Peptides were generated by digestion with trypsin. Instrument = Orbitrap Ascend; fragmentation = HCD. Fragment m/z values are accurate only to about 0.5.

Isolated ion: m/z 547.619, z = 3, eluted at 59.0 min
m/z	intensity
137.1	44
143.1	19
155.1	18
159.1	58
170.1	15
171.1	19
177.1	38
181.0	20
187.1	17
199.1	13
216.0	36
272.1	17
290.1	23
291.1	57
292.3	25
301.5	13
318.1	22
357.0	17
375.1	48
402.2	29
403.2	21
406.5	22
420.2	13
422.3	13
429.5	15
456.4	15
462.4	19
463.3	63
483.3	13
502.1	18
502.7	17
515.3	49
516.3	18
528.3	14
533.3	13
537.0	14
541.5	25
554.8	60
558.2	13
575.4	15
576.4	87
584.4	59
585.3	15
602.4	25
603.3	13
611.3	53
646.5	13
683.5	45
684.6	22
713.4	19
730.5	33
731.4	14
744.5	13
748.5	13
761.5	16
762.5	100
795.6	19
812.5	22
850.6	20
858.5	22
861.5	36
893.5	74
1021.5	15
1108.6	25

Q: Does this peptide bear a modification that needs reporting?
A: Yes. Mods: a heavy SILAC label on K13 and a heavy SILAC label on K14.

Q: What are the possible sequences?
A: QSGFLSQMWIGDK(+8)K(+8), almost certain

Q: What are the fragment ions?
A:
137.1,y1-H2O
155.1,y1
159.1,immonium W
199.1,b2-NH3
216.0,b2
291.1,y2
375.1,b7^2
402.2,b4-H2O
420.2,b4
463.3,y4
533.3,b5
554.8,y9^2
576.4,y5
602.4,b6-H2O or y10-H2O^2
611.3,y10^2
713.4,y12^2
762.5,y6
893.5,y7
1021.5,y8
1108.6,y9